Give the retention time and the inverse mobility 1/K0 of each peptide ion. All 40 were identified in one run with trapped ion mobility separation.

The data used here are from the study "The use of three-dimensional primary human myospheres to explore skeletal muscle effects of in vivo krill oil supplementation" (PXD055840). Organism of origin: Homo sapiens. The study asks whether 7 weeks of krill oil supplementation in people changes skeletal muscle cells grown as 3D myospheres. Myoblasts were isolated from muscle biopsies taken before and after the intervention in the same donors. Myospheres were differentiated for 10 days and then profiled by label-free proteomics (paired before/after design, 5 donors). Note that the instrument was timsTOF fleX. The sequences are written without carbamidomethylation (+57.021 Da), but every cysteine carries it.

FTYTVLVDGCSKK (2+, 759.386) RT 23.7 min; 1/K0 = 1.069
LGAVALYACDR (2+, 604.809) RT 23.4 min; 1/K0 = 0.883
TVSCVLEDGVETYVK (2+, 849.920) RT 31.4 min; 1/K0 = 1.073
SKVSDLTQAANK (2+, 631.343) RT 10.6 min; 1/K0 = 0.898
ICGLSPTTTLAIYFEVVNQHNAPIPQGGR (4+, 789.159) RT 41.8 min; 1/K0 = 1.000
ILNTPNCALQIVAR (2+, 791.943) RT 30.6 min; 1/K0 = 1.032
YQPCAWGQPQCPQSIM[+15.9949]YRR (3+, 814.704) RT 24.4 min; 1/K0 = 0.884
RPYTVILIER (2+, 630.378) RT 24.0 min; 1/K0 = 0.924
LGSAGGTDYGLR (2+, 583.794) RT 16.9 min; 1/K0 = 0.889
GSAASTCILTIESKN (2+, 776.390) RT 23.7 min; 1/K0 = 0.980
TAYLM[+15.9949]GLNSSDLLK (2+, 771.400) RT 31.7 min; 1/K0 = 1.012
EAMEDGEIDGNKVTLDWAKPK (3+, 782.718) RT 25.6 min; 1/K0 = 1.004
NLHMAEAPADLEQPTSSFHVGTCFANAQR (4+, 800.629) RT 28.5 min; 1/K0 = 1.004
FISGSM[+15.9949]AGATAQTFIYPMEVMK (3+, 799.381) RT 37.0 min; 1/K0 = 0.993
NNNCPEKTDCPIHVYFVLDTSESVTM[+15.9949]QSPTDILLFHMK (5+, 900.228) RT 38.4 min; 1/K0 = 1.032
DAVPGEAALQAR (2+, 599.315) RT 19.9 min; 1/K0 = 0.871
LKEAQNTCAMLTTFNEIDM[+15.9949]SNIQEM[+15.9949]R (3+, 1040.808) RT 32.0 min; 1/K0 = 1.015
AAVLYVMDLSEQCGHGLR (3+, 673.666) RT 31.9 min; 1/K0 = 0.893
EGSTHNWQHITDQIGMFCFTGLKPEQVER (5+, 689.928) RT 33.7 min; 1/K0 = 0.898
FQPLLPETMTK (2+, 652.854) RT 30.5 min; 1/K0 = 0.916
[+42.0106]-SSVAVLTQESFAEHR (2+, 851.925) RT 31.6 min; 1/K0 = 1.112
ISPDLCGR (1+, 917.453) RT 13.9 min; 1/K0 = 1.275
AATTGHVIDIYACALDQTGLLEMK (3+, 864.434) RT 38.1 min; 1/K0 = 0.942
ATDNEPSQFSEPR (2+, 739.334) RT 13.7 min; 1/K0 = 0.924
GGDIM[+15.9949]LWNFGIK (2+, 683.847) RT 36.8 min; 1/K0 = 0.938
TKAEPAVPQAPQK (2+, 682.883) RT 9.5 min; 1/K0 = 0.928
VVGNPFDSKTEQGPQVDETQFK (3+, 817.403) RT 24.6 min; 1/K0 = 0.917
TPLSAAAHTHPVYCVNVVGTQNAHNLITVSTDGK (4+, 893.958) RT 28.1 min; 1/K0 = 1.069
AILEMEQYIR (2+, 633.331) RT 32.0 min; 1/K0 = 0.929
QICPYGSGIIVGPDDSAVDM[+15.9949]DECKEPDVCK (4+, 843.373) RT 27.7 min; 1/K0 = 1.046
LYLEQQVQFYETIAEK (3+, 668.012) RT 37.7 min; 1/K0 = 0.882
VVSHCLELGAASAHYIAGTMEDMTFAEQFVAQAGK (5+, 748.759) RT 41.8 min; 1/K0 = 0.949
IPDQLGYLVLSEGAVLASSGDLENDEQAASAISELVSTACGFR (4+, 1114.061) RT 42.1 min; 1/K0 = 1.263
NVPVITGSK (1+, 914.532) RT 14.4 min; 1/K0 = 1.273
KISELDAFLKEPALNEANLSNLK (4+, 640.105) RT 34.0 min; 1/K0 = 0.920
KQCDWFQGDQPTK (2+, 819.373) RT 17.4 min; 1/K0 = 0.999
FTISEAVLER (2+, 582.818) RT 28.3 min; 1/K0 = 0.889
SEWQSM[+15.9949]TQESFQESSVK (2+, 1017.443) RT 20.6 min; 1/K0 = 1.115
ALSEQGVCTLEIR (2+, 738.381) RT 25.2 min; 1/K0 = 0.970
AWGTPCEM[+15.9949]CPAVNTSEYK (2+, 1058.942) RT 22.3 min; 1/K0 = 1.140